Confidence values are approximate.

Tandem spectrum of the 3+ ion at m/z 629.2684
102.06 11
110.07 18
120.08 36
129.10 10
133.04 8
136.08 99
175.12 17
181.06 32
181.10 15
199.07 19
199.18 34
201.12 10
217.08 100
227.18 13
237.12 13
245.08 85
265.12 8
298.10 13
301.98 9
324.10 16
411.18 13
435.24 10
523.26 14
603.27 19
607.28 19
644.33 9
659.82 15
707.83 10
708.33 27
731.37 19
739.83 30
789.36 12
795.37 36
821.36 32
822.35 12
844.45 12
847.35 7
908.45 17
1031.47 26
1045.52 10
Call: DEYC(cam)LC(cam)HLSTGDM(ox)LR
Estimated probability: 99%
Modified residues: carbamidomethylation on C4, carbamidomethylation on C6 and oxidation on M13 | Monoisotopic mass: 1884.7805 Da | Share of listed intensity explained: 75% | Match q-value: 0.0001 | Order not shown by the fragments: D1-E2, G11-D12, M13-L14
Peak annotations: 175.12 is y1+ +R, 435.24 is y3+ +M(ox)L, 607.28 is y5+ +GD, 708.33 is y6+ +T, 795.37 is y7+ +S, 908.45 is y8+ +L, 1045.52 is y9+ +H, 523.26 is y9++, 603.27 is y10++ +C(cam), 659.82 is y11++ +L, 739.83 is y12++ +C(cam), 821.36 is y13++ +Y, 245.08 is b2+ +DE, 644.33 is y6-CH4SO+, 731.37 is y7-CH4SO+, 844.45 is y8-CH4SO+, 707.83 is y12-CH4SO++, 789.36 is y13-CH4SO++, 847.35 is b14-H2O++, 217.08 is a2+, 201.12 is internal-LS, 298.10 is internal-C(cam)H, 324.10 is internal-YC(cam), 411.18 is internal-LC(cam)H, 102.06 is immonium E, 110.07 is immonium H, 133.04 is immonium C(cam), 136.08 is immonium Y

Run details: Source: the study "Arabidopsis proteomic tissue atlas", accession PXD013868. The specimen is from Arabidopsis thaliana. Recorded for this sample: strain: Columbia-0; genotype: wild type. The proteins had been digested by trypsin. The peptide ions were fragmented by HCD; the mass spectrometer was Q Exactive HF.